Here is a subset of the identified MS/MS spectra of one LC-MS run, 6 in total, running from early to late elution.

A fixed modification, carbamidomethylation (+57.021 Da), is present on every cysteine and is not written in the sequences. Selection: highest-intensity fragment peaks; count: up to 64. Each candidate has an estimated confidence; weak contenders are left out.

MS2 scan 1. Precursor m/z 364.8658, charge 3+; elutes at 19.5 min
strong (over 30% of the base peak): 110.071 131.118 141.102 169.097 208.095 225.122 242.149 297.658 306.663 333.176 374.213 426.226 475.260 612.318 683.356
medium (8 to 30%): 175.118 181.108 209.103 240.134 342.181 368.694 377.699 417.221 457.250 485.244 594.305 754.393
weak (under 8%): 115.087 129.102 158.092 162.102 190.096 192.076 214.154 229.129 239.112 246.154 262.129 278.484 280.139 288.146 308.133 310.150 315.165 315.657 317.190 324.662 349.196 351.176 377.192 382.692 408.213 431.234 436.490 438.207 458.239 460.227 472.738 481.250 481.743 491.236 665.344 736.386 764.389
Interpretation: LQPAAHTGAAR
Estimated probability: 0.99
Fragment ions: {"y1": 175.118, "y2": 246.154, "y3": 317.190, "y4": 374.213, "y5": 475.260, "y6": 612.318, "y6^2": 306.663, "y7": 683.356, "y7^2": 342.181, "y8": 754.393, "y8^2": 377.699, "y9^2": 426.226, "b2": 242.149, "y1-NH3": 158.092, "y2-NH3": 229.129, "y5-H2O": 457.250, "y6-H2O": 594.305, "y6-H2O^2": 297.658, "y7-H2O": 665.344, "y7-H2O^2": 333.176, "y8-H2O": 736.386, "y8-H2O^2": 368.694, "y9-H2O^2": 417.221, "y10-H2O^2": 481.250, "y10-NH3^2": 481.743, "b2-NH3": 225.122, "a2": 214.154, "int PA-CO": 141.102, "int PA": 169.097, "int AH-CO": 181.108, "int AH": 209.103, "int HT": 239.112, "int PAA": 240.134, "int AAH": 280.139, "int AHT": 310.150, "int PAAH": 377.192, "imm. H": 110.071}

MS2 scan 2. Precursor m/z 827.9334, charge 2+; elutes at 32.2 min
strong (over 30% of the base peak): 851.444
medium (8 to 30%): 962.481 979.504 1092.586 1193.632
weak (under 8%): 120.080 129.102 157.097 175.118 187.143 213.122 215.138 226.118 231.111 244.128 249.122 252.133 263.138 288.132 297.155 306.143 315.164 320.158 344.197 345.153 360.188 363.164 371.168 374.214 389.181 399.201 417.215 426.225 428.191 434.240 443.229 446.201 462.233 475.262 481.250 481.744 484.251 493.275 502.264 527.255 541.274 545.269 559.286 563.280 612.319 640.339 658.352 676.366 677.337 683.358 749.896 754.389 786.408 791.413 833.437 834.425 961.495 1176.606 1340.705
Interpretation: GVSAFTLQPAAHTGAAR
Estimated probability: 0.99
Fragment ions: {"y1": 175.118, "y4": 374.214, "y5": 475.262, "y6": 612.319, "y7": 683.358, "y8": 754.389, "y9": 851.444, "y9^2": 426.225, "y10": 979.504, "y11": 1092.586, "y12": 1193.632, "y13": 1340.705, "y15^2": 749.896, "b2": 157.097, "b3": 244.128, "b4": 315.164, "b5": 462.233, "b6": 563.280, "b7": 676.366, "y9-H2O": 833.437, "y9-NH3": 834.425, "y10-H2O": 961.495, "y10-NH3": 962.481, "y10-H2O^2": 481.250, "y10-NH3^2": 481.744, "y12-NH3": 1176.606, "b3-H2O": 226.118, "b4-H2O": 297.155, "b6-H2O": 545.269, "b7-H2O": 658.352, "b8-H2O": 786.408, "a2": 129.102, "a5": 434.240, "int TL-CO": 187.143, "int TL": 215.138, "int FT-H2O": 231.111, "int FT": 249.122, "int SAF-H2O": 288.132, "int SAF": 306.143, "int AFT": 320.158, "imm. F": 120.080}

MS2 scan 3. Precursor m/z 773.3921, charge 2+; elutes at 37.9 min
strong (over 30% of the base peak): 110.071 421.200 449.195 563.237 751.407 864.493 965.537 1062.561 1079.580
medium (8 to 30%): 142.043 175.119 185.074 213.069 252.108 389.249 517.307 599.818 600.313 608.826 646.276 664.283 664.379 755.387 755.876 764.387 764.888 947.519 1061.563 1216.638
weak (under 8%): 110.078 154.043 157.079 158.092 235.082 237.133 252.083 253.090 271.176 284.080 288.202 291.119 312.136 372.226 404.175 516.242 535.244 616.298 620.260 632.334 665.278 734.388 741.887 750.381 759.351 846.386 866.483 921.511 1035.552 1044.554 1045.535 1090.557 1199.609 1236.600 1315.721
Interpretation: [Carbamyl]-SKAHNTNDFVTLR
Estimated probability: 0.90
Fragment ions: {"y1": 175.119, "y2": 288.202, "y3": 389.249, "y1-NH3": 158.092, "y2-NH3": 271.176, "y3-NH3": 372.226, "precursor-H2O^2": 764.387, "precursor-NH3^2": 764.888, "imm. H": 110.071}

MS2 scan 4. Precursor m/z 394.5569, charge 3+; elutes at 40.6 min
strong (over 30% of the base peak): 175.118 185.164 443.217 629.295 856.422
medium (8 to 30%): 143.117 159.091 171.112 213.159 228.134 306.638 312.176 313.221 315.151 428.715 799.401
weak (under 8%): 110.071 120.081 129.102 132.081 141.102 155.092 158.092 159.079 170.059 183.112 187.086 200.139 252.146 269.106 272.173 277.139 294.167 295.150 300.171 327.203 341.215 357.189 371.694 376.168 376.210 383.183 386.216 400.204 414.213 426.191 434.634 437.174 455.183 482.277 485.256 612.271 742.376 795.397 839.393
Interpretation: LVLGGIWMHR
Estimated probability: 0.99
Fragment ions: {"y1": 175.118, "y2": 312.176, "y3": 443.217, "y4": 629.295, "y4^2": 315.151, "y5": 742.376, "y5^2": 371.694, "y6": 799.401, "y6^2": 400.204, "y7": 856.422, "y7^2": 428.715, "y8^2": 485.256, "b2": 213.159, "y1-NH3": 158.092, "y2-H2O": 294.167, "y2-NH3": 295.150, "y3-NH3": 426.191, "y4-NH3": 612.271, "y4-NH3^2": 306.638, "y7-NH3": 839.393, "a2": 185.164, "int LG-CO": 143.117, "int LG": 171.112, "int LGG": 228.134, "int MH": 269.106, "int IW-CO": 272.173, "int IW": 300.171, "int VLGG": 327.203, "int LGGI": 341.215, "int GIW": 357.189, "int GGIW": 414.213, "int WMH": 455.183, "imm. H": 110.071, "imm. W": 159.091}

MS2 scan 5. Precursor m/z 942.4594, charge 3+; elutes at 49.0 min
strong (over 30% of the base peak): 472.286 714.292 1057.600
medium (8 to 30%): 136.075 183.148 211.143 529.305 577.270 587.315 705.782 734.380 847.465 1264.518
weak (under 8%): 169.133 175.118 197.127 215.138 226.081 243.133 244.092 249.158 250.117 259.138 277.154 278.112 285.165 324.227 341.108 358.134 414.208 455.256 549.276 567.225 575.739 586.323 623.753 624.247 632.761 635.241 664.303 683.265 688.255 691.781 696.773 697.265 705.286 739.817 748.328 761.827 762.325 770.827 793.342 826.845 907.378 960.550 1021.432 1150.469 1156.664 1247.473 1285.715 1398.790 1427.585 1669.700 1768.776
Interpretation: RQEYSENNENYIEVPLIFDPVTR
Estimated probability: 0.99
Fragment ions: {"y1": 175.118, "y4": 472.286, "y5": 587.315, "y6": 734.380, "y7": 847.465, "y8": 960.550, "y9": 1057.600, "y9^2": 529.305, "y10": 1156.664, "y11": 1285.715, "y12": 1398.790, "b2": 285.165, "b3": 414.208, "b4": 577.270, "b5": 664.303, "b6": 793.342, "b7": 907.378, "b8": 1021.432, "b9": 1150.469, "b9^2": 575.739, "b10": 1264.518, "b10^2": 632.761, "b11": 1427.585, "b11^2": 714.292, "b12^2": 770.827, "b13": 1669.700, "b14": 1768.776, "y2-NH3": 259.138, "y4-NH3": 455.256, "b9-NH3^2": 567.225, "b10-NH3": 1247.473, "b10-H2O^2": 623.753, "b10-NH3^2": 624.247, "b11-H2O^2": 705.286, "b11-NH3^2": 705.782, "b12-H2O^2": 761.827, "b12-NH3^2": 762.325, "b13-NH3^2": 826.845, "a4": 549.276, "int VP-CO": 169.133, "int PL-CO": 183.148, "int VP": 197.127, "int PL": 211.143, "int IE-CO": 215.138, "int EN-H2O": 226.081, "int IE": 243.133, "int EN": 244.092, "int YI-CO": 249.158, "int NY-CO": 250.117, "int YI": 277.154, "int NY": 278.112, "int PLI": 324.227, "int ENN": 358.134, "int PLIFD": 586.323, "imm. Y": 136.075}

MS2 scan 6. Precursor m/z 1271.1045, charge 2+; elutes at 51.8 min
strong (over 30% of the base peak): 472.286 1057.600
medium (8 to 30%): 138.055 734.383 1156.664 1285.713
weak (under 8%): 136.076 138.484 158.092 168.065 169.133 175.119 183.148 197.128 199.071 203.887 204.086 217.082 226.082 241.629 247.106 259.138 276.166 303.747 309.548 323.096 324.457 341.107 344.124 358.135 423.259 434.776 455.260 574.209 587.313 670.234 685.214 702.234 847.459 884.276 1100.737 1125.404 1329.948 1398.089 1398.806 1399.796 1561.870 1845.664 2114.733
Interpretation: EYSENNENYIEVPLIFDPVTR
Estimated probability: 0.95
Fragment ions: {"y1": 175.119, "y2": 276.166, "y4": 472.286, "y5": 587.313, "y6": 734.383, "y7": 847.459, "y9": 1057.600, "y10": 1156.664, "y11": 1285.713, "y12": 1398.806, "y13": 1561.870, "y1-NH3": 158.092, "y2-NH3": 259.138, "y4-NH3": 455.260, "b9-H2O": 1125.404, "int VP-CO": 169.133, "int VP": 197.128, "int SE-H2O": 199.071, "int SE": 217.082, "int ENN": 358.135, "imm. Y": 136.076}

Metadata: Material from Homo sapiens was analysed. Fragmentation method: HCD.